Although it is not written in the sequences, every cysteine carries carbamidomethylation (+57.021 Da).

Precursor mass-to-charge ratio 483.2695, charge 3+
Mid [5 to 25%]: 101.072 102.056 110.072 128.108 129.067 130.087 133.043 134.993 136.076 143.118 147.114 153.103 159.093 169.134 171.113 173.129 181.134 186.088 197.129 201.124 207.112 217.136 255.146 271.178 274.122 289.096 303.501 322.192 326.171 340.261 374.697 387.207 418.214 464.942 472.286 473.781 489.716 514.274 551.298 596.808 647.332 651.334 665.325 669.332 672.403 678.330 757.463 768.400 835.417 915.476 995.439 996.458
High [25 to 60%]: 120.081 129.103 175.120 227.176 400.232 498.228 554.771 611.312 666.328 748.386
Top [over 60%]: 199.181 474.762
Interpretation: LLLLCSPHNPAGR
Confidence: high
Chemical formula: C63H106N20O17S
Calculated monoisotopic mass: 1446.7766 Da
Precursor error: +7.0 ppm
Intensity explained: 47%
Bonds covered: 9 of 12
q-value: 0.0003
From protein: cysteine-S-conjugate beta-lyase (KB449_17680, A0ABT6TLX4)
Protein positions: 164-176
Residues the ladder does not order: P10-G12
Labelled peaks:
175.120 y1 +R
400.232 y4 +PAG
514.274 y5 +N
651.334 y6 +H
326.171 y6^2
748.386 y7 +P
374.697 y7^2
835.417 y8 +S
418.214 y8^2
498.228 y9^2 +C
554.771 y10^2 +L
611.312 y11^2 +L
227.176 b2 +LL
340.261 b3 +L
489.716 y9-NH3^2
199.181 a2
101.072 internal AG-CO
129.067 internal AG
274.122 internal LC
387.207 internal LLC
110.072 imm. H
133.043 imm. C(cam)

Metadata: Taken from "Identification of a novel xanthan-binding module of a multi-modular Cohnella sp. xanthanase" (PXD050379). Source organism: Cohnella sp. Sample conditions: strain: 56 VKM B-36720; genome: JAZDQE000000000; material: culture supernatant (secretome); extract: in-gel tryptic digest. The protease used was trypsin. Spectra from Q Exactive HF, fragmentation method HCD.